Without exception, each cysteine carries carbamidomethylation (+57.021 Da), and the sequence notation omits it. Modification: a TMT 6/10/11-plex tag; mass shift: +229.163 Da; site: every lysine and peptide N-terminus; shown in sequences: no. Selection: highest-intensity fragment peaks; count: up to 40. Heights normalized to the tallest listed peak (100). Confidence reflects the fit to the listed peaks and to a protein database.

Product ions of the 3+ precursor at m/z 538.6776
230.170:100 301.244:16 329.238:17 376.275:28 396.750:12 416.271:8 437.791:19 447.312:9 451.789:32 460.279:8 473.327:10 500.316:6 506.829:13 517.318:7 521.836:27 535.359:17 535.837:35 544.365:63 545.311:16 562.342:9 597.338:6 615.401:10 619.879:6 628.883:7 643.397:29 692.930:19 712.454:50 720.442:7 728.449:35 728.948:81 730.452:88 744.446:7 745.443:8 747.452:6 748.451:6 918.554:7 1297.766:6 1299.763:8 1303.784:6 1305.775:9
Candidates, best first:
* VSEKPAPAK [99%]
Mods: only the fixed ones
Formula: C65[13C]12H131N14[15N]3O19
Mass error: -0.7 ppm
Bond coverage: 8 of 8
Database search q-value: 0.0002
Protein match: DNA topoisomerase 2-alpha (Top2a, Q01320)
Taxon: Mus musculus
Measured neutral mass: 1613.011 Da
Stretches of unproven order: none
Explained peaks: intact tag 230.170; a1+ 301.244; b1+ 329.238; y1+ 376.275; b2+ 416.271; y2+ 447.312; b4++ 451.789; b5++ 500.316; a3+ 517.318; y6++ 535.359; b6++ 535.837; y3+ 544.365; b3+ 545.311; y4+ 615.401; b8++ 619.879; y8++ 643.397; y5+ 712.454

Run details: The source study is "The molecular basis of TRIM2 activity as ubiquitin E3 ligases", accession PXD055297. The study covers Homo sapiens and Mus musculus. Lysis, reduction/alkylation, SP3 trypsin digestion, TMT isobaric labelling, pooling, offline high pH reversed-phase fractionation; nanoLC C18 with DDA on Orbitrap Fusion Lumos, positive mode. Recorded for this sample: method: TMT isobaric labelling, high pH reversed-phase fractionation, nanoLC-MS/MS DDA; fraction: fraction 3. The digesting enzyme was trypsin. Method used for fragmentation: HCD.